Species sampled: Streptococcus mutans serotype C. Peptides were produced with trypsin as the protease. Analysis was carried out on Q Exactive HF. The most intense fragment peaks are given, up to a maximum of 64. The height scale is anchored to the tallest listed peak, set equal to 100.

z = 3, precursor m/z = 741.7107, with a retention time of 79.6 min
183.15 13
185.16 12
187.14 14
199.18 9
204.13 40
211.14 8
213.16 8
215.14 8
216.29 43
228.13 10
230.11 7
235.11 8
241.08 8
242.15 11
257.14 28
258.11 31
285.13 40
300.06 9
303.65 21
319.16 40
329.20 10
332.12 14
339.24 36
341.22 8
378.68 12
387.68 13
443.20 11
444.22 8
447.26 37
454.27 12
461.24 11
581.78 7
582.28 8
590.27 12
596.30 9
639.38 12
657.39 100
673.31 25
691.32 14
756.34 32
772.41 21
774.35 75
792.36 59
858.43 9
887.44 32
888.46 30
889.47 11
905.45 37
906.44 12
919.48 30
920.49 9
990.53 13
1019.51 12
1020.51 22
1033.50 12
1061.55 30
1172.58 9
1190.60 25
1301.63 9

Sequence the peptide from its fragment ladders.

The precursor at m/z 741.7107 with charge 3+ has a neutral mass of 2222.110 Da.

Reading from the C-terminal end, the y series starts at water plus a proton (19.018):
y2 204.13: +185.11 = a gap (could be G + K, in either order)
y3 319.16: +115.03 = a mass that would fit D
y4 447.26: +128.10 = K
y6 657.39: +210.13 = a gap (could be L/I + P, in either order)
y7 772.41: +115.02 = D
y8 919.48: +147.07 = F
y9 990.53: +71.05 = A
y10 1061.55: +71.02 = A
y11 1190.60: +129.05 = E
MH+ - last y ion: 1032.52 = unidentified residues

b series, N-terminal residue first, counted from a proton (1.007):
b2 285.13: +284.12 = a gap (could be F + H, in either order)
b4 443.20: +158.07 = a gap (could be A + S, or G + T, in either order)
b5 590.27: +147.07 = F
b6 691.32: +101.05 = T
b7 792.36: +101.04 = T
b8 905.45: +113.09 = L/I
b9 1033.50: +128.05 = Q

That gives [284.12][158.07]FTTLQEAAFD[210.13]K[115.03][185.11]; these steps do not settle the rest. L is written for L/I.

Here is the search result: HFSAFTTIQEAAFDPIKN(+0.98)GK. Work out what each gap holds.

HF accounts for the 284.12 gap (calc. 284.127).
SA accounts for the 158.07 gap (calc. 158.069).
PI accounts for the 210.13 gap (calc. 210.137).
N(+0.98) accounts for the 115.03 gap (calc. 115.027).
GK accounts for the 185.11 gap (calc. 185.116).
Its calculated mass is 2222.101 Da, and the precursor gives 2222.110.

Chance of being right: 0.98
Assignments: 204.13 (y_2); 319.16 (y_3); 447.26 (y_4); 657.39 (y_6); 329.20 (y_6^2); 772.41 (y_7); 919.48 (y_8); 990.53 (y_9); 1061.55 (y_10); 1190.60 (y_11); 285.13 (b_2); 443.20 (b_4); 590.27 (b_5); 691.32 (b_6); 792.36 (b_7); 905.45 (b_8); 1033.50 (b_9); 581.78 (b_10^2); 1172.58 (y_11-H2O); 1301.63 (y_12-NH3); 673.31 (b_6-H2O); 774.35 (b_7-H2O); 387.68 (b_7-H2O^2); 887.44 (b_8-H2O); 444.22 (b_8-H2O^2); 257.14 (a_2); 183.15 (internal-PI-CO); 187.14 (internal-TI-CO); 211.14 (internal-PI); 215.14 (internal-TI); 230.11 (internal-QE-CO); 235.11 (internal-FS); 242.15 (internal-IQ); 258.11 (internal-QE); 339.24 (internal-PIK); 454.27 (internal-DPIK); 582.28 (b_10^2 isotope)